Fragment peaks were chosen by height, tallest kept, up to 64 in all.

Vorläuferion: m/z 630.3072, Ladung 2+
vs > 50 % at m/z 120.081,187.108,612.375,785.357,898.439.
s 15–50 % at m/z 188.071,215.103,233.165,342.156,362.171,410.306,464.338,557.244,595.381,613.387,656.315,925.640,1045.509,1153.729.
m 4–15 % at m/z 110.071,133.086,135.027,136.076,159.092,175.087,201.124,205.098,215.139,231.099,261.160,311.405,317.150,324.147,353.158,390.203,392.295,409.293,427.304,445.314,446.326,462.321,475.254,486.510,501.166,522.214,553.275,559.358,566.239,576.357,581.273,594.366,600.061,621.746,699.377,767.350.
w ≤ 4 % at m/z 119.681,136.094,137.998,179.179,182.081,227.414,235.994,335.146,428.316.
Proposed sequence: DVFLEVSQHW - very strong, 99%
Mods: none
Molecular formula: C59H82N14O17
Calculated monoisotopic mass: 1258.5982 Da
Error: +1.3 ppm
Share of listed intensity explained: 59%
Bonds covered: 7 of 9
Source protein: Deoxyribonuclease-1-like 1 (DNASE1L1, P49184)
Position in protein: 163-172
Taxon: Homo sapiens
Neutral mass: 1258.600 Da
Labelled peaks:
205.098 y1
342.156 y2
557.244 y4
656.315 y5
785.357 y6
898.439 y7
1045.509 y8
215.103 b2
362.171 b3
475.254 b4
324.147 y2-18
767.350 y6-18
187.108 a2
233.165 internal-FL-28
261.160 internal-FL
335.146 internal-SQH-18
353.158 internal-SQH
390.203 internal-FLE
110.071 imm. H
120.081 imm. F
159.092 imm. W

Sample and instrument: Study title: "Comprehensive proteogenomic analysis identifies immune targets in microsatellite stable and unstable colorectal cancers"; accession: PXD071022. The biological source of the sample is Homo sapiens. Conditions of this sample: material: primary tumor tissue (large intestine); clinical group: colorectal adenocarcinoma; extract: HLA class I peptides (W6/32 immunoprecipitation). Data were acquired on peptides that had not been treated with a protease. Which instrument? Orbitrap Ascend.